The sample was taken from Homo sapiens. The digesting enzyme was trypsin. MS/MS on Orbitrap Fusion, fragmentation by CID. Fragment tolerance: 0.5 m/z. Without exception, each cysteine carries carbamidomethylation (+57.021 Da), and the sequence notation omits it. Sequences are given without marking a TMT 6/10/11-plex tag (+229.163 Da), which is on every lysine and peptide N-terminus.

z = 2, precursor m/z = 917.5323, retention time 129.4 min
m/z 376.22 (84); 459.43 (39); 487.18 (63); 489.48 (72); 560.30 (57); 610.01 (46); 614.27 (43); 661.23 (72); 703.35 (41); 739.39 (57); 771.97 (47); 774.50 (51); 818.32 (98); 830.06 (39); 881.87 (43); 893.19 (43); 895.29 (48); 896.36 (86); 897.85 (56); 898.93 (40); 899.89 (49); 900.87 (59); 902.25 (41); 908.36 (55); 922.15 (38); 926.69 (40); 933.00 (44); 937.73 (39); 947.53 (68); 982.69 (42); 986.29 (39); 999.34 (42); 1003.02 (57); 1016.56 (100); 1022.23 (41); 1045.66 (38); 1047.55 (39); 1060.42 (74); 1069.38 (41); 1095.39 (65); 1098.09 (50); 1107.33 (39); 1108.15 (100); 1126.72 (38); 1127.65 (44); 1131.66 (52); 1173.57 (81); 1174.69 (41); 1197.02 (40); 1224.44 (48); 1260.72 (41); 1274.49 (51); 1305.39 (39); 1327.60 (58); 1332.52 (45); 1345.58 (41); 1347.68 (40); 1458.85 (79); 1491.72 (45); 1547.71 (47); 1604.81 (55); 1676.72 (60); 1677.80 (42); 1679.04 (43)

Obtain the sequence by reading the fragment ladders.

Precursor at m/z 917.5323 and 2+, hence neutral mass 1833.050 Da.

y series (read from the C-terminus; start 19.018, water plus a proton):
y1 376.22: +357.20 = K(+229.16)
y3 560.30: +184.08 = perhaps A + L/I, or P + S (order unknown)
y4 661.23: +100.93 = T
y5 774.50: +113.27 = L/I
y7 1016.56: +242.06 = perhaps E + L/I, or N + Q (order unknown)
y8 1131.66: +115.10 = D
y9 1260.72: +129.06 = E
y10 1347.68: +86.96 = S
y12 1547.71: +200.03 = perhaps A + E, or L/I + S, or T + V (order unknown)
From: last y ion; to: whole peptide (MH+); difference: 286.35 = G with the terminal +229.16

Take a proton (1.007) as the start and read the b series from the N-terminus:
b? 487.18: +486.17 = perhaps A + W, or C(+57.02) + P, or E + Q, or R + T, after taking off the terminal +229.16 (order unknown)
b? 703.35: +216.17 = perhaps D + T, or E + S (order unknown)
b? 818.32: +114.97 = D
b? 1060.42: +242.10 = perhaps E + L/I, or N + Q (order unknown)
b? 1173.57: +113.15 = L/I
b? 1345.58: +172.01 = perhaps A + T, or D + G (order unknown)
Beyond the last b ion, up to the whole peptide (MH+, less water): 470.47 = perhaps K(+229.16) + L/I (order unknown)

The complement of y 560.30 lies 70.82 from b 1345.58: A
The complement of y 376.22 lies 113.26 from b 1345.58: L/I

Combined: G[gap 200.03]SED[gap 242.10]LTALK. These steps give only the mass of each gap. L is written for L/I.

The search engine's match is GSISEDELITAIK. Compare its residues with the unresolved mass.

200.03: SI, 200.116 by calculation
242.10: EL, 242.127 by calculation
The whole peptide comes to 1833.050 Da, against 1833.050 measured.

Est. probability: 0.99
Ions assigned:
376.22  y1
487.18  b3
560.30  y3
661.23  y4
703.35  b5
774.50  y5
818.32  b6
908.36  prec-H2O²⁺
1016.56  y7
1060.42  b8
1131.66  y8
1173.57  b9
1174.69  b9+i
1260.72  y9
1327.60  b11-H2O
1345.58  b11
1347.68  y10
1547.71  y12